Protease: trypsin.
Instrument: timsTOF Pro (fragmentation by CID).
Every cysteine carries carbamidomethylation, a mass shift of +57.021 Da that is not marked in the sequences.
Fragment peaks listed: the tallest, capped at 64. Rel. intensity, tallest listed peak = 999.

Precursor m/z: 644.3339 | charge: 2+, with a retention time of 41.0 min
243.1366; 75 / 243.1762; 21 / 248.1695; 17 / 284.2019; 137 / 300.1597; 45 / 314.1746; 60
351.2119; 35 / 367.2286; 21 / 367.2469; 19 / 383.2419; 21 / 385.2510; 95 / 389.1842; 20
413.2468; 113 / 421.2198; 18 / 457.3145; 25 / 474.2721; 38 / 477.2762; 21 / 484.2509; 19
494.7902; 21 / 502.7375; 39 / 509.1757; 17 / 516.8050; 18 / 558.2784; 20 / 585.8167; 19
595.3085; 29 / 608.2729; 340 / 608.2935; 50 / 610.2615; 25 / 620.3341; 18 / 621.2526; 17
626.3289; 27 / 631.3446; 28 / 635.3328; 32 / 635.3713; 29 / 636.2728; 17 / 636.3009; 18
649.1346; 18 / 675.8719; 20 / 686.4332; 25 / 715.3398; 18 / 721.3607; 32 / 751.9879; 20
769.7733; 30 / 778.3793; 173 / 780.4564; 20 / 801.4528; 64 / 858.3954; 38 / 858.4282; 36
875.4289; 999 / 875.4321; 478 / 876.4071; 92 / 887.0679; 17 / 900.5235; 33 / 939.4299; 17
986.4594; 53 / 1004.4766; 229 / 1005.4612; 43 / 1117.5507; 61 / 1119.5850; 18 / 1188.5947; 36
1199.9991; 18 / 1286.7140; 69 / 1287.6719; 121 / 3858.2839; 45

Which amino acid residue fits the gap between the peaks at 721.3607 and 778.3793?
The match is glycine (G): gap 57.0186, residue mass 57.0215.

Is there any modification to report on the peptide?
No modifications to list.

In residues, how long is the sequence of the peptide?
11 residues long.

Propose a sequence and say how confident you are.
1. VALEPGISCWR | 0.99

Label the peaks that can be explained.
{"y7": 875.4289, "y4": 608.2729, "y8": 1004.4766, "y6": 778.3793, "b3": 284.2019, "precursor": 1287.6719, "b4": 413.2468, "a4": 385.2510, "internal LE": 243.1366, "y9": 1117.5507, "internal ALE": 314.1746, "y8-H2O": 986.4594, "y8(2+)": 502.7375, "y7-NH3": 858.3954, "y10": 1188.5947, "precursor-H2O(2+)": 635.3328, "y5": 721.3607}

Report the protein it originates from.
Sorbitol dehydrogenase (SDH, Q9FJ95), residues 101 to 111.

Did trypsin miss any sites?
Zero.

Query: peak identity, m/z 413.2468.
The ion observed at m/z 413.2468 is b4. It represents the first 4 residues (VALE), charge 1+.

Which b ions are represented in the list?
b3 and b4.